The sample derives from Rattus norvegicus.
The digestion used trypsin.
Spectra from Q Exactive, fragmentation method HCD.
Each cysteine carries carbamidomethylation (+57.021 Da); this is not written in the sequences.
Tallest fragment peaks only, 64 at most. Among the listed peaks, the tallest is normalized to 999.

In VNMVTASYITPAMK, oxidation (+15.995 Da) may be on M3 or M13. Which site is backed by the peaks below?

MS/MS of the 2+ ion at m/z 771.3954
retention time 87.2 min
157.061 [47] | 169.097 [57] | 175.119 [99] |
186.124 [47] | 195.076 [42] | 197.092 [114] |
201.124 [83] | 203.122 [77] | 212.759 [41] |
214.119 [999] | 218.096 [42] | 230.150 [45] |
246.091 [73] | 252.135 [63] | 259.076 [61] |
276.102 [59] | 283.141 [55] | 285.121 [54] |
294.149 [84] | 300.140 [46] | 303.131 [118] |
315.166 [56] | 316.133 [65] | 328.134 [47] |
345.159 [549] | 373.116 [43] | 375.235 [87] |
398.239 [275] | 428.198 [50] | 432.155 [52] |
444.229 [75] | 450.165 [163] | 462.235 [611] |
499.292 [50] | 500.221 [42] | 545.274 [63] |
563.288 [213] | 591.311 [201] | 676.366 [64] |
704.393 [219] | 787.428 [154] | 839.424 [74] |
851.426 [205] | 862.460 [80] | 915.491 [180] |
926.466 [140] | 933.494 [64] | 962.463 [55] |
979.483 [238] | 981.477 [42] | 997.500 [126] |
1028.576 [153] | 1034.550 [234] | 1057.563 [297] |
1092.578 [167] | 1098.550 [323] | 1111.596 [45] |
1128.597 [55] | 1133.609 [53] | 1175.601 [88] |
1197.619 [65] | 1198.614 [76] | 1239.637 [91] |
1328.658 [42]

The modification lies on M13, hence VNMVTASYITPAM(ox)K. Putting the modification on M13 matches b3 at 345.159, y4 at 462.235 and y10 at 1098.550; putting it on M3 does not.

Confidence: 0.90
Labelled peaks:
169.097 → internal-PA
186.124 → a2
197.092 → b2-NH3
201.124 → internal-VT
214.119 → b2
218.096 → internal-NM-CO
230.150 → y2-CH4SO
246.091 → internal-NM
294.149 → y2
316.133 → internal-PAM(ox)
328.134 → b3-NH3
345.159 → b3
398.239 → y4-CH4SO
444.229 → b4
462.235 → y4
545.274 → b5
563.288 → y5
676.366 → y6
839.424 → y7
926.466 → y8
962.463 → b9-NH3
979.483 → b9
997.500 → y9
1034.550 → y10-CH4SO
1098.550 → y10
1197.619 → y11
1198.614 → y11 iso1
1328.658 → y12
Further peaks fit a co-eluting peptide: SSQM(ox)LQM(ox)LESSLR, charge 2, m/z 771.36; its peaks: y1 175.119, b3 303.131, y3 375.235, b4 450.165, y5 591.311, y6 704.393, y7 851.426, y9 1092.578